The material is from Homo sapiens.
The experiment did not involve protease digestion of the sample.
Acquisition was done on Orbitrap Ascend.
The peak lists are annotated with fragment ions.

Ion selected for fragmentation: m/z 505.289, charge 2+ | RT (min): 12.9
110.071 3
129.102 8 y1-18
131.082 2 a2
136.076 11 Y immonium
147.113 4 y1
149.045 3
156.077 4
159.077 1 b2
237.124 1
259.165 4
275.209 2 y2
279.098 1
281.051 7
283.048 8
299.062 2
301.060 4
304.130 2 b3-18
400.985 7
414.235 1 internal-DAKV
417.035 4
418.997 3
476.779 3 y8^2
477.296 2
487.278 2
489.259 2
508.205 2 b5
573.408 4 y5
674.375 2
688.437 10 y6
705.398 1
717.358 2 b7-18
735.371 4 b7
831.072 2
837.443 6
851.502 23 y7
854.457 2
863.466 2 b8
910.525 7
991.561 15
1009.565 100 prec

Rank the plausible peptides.
GTYDAKVKK, secure

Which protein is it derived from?
Tubulin polymerization-promoting protein family member 3 (TPPP3, Q9BW30), residues 168 to 176.

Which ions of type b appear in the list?
b2, b5, b7 and b8.

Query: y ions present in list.
y1, y2, y5, y6, y7 and y8.

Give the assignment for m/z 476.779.
The peak at m/z 476.779 belongs to y8^2, i.e. the last 8 residues (TYDAKVKK), charge 2+.